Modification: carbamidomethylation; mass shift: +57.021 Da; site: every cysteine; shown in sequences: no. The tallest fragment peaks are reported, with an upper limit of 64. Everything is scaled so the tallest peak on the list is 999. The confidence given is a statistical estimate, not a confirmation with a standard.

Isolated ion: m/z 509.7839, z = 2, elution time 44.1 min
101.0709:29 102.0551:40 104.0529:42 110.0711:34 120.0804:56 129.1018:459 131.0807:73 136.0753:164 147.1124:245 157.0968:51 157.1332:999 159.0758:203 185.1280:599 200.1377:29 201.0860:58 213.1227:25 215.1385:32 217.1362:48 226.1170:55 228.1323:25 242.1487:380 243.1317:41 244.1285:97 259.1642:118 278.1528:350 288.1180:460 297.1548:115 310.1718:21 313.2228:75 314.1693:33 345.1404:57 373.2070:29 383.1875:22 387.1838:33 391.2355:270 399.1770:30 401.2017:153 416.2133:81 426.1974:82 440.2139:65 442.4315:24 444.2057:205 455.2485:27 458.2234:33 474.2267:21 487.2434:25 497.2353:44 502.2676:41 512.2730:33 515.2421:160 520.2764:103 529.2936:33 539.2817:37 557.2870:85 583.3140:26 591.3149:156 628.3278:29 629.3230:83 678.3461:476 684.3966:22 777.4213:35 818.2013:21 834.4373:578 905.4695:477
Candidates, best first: {"IAGVSAEIMK": "secure, 99%"}
Calculated monoisotopic mass: 1017.5529 Da | Mass error: +0.4 ppm | Bond coverage: 9 of 9 | Precursor neutral mass: 1017.553 Da
Matched peaks: 147.1124 [y1+] | 278.1528 [y2+] | 391.2355 [y3+] | 520.2764 [y4+] | 591.3149 [y5+] | 678.3461 [y6+] | 777.4213 [y7+] | 834.4373 [y8+] | 905.4695 [y9+] | 185.1280 [b2+] | 242.1487 [b3+] | 628.3278 [b7+] | 129.1018 [y1-H2O+] | 502.2676 [y4-H2O+] | 157.1332 [a2+] | 131.0807 [internal SA-CO] | 157.0968 [internal GV] | 159.0758 [internal SA] | 201.0860 [internal AE] | 215.1385 [internal EI-CO] | 226.1170 [internal GVS-H2O] | 228.1323 [internal AGV] | 243.1317 [internal EI] | 244.1285 [internal GVS] | 288.1180 [internal SAE] | 314.1693 [internal AEI] | 387.1838 [internal VSAE] | 401.2017 [internal SAEI] | 102.0551 [immonium E] | 104.0529 [immonium M]

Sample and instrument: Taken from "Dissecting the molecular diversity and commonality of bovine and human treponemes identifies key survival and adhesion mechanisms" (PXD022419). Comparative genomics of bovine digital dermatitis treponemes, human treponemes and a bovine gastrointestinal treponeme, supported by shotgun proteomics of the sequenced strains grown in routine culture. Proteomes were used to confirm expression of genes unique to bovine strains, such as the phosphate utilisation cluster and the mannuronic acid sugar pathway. The sample: material: cell pellet. Digestion of the proteins employed trypsin. MS instrument: Q Exactive.